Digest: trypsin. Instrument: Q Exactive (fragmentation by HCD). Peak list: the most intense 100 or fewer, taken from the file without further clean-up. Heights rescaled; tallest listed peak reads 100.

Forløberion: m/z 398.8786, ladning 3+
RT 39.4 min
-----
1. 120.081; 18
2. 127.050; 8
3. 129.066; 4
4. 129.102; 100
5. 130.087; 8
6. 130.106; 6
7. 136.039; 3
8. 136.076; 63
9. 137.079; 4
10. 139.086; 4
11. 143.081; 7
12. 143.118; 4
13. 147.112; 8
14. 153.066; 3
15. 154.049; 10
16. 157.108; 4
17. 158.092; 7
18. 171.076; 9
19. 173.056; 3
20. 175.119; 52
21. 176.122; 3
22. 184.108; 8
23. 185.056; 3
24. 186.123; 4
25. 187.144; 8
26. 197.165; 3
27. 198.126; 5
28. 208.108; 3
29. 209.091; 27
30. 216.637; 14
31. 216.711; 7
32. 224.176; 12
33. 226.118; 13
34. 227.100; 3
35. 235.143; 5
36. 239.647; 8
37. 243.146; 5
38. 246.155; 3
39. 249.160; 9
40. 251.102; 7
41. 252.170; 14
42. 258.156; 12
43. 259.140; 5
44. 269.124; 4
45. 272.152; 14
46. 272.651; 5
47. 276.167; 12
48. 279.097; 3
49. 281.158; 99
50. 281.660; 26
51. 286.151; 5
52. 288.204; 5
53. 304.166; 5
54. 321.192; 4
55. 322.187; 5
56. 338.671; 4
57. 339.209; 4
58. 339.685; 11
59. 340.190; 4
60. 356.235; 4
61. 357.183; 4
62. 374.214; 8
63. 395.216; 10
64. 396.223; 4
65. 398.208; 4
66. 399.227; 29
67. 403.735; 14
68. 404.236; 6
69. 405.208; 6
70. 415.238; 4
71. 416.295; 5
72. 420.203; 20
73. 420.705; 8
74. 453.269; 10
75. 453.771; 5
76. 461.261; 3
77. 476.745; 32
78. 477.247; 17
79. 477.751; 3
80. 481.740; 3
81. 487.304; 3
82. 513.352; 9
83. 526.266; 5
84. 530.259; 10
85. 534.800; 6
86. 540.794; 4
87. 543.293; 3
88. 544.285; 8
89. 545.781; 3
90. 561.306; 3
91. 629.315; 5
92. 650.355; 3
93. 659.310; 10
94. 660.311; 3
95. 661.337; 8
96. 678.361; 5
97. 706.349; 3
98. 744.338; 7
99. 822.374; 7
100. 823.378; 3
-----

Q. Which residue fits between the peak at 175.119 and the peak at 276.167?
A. That is a gap of 101.048, so it matches threonine (T) (residue mass 101.048).

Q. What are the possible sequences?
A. NKLYDERTR - 99%

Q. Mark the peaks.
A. 136.076 -> imm Y, 137.079 -> imm Y 13C, 157.108 -> y1-H2O, 158.092 -> y1-NH3, 175.119 -> y1, 176.122 -> y1 13C, 216.637 -> y3^2+, 226.118 -> b2-NH3, 243.146 -> b2, 251.102 -> int YD-CO, 258.156 -> y2-H2O, 259.140 -> y2-NH3, 272.152 -> y4-H2O^2+, 276.167 -> y2, 279.097 -> int YD, 281.158 -> y4^2+, 281.660 -> y4^2+ 13C, 286.151 -> int ER, 338.671 -> y5^2+, 415.238 -> y3-NH3, 420.203 -> y6^2+, 420.705 -> y6^2+ 13C, 476.745 -> y7^2+, 477.247 -> y7^2+ 13C, 477.751 -> y7^2+ 13C2, 540.794 -> y8^2+, 543.293 -> y4-H2O, 544.285 -> y4-NH3, 561.306 -> y4, 659.310 -> y5-NH3, 660.311 -> y5-NH3 13C, 822.374 -> y6-NH3, 823.378 -> y6-NH3 13C

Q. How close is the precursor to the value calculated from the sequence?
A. Compared with the calculated m/z (398.8790), the error amounts to -1.1 ppm.

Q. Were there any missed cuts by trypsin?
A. The missed-cleavage count is 2, with no cut after K2 and R7.